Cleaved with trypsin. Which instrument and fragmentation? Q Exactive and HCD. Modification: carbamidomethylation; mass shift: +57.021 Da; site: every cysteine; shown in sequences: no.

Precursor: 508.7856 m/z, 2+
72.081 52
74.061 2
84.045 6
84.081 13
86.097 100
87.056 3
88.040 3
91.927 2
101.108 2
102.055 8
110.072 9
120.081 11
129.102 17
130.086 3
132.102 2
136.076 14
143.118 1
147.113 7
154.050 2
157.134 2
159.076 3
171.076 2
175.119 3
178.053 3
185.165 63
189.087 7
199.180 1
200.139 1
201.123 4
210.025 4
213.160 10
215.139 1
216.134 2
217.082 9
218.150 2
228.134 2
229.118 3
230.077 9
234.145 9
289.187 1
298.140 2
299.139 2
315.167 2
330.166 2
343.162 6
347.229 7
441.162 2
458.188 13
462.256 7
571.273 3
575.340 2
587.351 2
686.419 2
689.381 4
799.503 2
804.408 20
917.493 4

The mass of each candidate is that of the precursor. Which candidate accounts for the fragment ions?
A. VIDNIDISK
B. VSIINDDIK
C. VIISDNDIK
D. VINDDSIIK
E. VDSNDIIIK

Candidate A, VIDNIDISK.

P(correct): 99%
Explained peaks:
147.113,y1
234.145,y2
347.229,y3
462.256,y4
575.340,y5
689.381,y6
804.408,y7
917.493,y8
213.160,b2
129.102,y1-18
130.086,y1-17
216.134,y2-18
185.165,a2
200.139,internal NI-28
201.123,internal IS
228.134,internal NI
229.118,internal ID
230.077,internal DN
343.162,internal IDN
458.188,internal DNID
72.081,imm(V)
84.081,imm(K-17)
86.097,imm(L/I)
87.056,imm(N)
88.040,imm(D)
101.108,imm(K)